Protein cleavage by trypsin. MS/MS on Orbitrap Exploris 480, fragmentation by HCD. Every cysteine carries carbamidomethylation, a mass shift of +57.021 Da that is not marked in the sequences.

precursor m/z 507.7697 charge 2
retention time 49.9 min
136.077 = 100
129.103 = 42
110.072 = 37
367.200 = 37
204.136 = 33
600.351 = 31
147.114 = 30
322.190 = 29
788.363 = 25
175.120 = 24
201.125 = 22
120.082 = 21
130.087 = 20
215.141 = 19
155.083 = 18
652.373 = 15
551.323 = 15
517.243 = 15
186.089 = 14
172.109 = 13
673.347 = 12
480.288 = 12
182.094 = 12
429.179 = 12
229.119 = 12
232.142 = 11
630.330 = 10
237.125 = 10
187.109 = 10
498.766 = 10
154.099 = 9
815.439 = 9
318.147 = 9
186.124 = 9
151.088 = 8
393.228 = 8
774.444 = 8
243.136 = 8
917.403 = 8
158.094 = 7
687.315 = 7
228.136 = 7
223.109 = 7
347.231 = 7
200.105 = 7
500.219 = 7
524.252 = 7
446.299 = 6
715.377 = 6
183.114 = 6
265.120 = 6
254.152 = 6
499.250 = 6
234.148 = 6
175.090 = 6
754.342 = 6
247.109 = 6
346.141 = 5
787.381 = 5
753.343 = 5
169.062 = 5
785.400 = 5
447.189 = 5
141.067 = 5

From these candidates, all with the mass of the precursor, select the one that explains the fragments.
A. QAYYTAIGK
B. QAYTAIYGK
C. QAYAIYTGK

B, which is QAYTAIYGK.

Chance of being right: 0.99
Marked peaks: 136.08 immonium Y, 129.10 y1-H2O, 367.20 y3, 204.14 y2, 147.11 y1, 130.09 y1-NH3, 652.37 y6, 551.32 y5, 517.24 b5-H2O, 172.11 a2, 480.29 y4, 182.09 b2-H2O, 630.33 b6-H2O, 237.13 internal YT-CO, 187.11 y2-NH3, 498.77 parent-H2O++, 815.44 y7, 186.12 y2-H2O, 200.11 b2, 265.12 internal YT, 247.11 internal YT-H2O, 346.14 b3-NH3, 447.19 b4-NH3
Likely co-fragmented peptide: VETYSDFR, charge 2, m/z 508.74; its peaks: 175.12 y1, 229.12 b2, 322.19 y2, 524.25 y4, 687.32 y5, 788.36 y6, 917.40 y7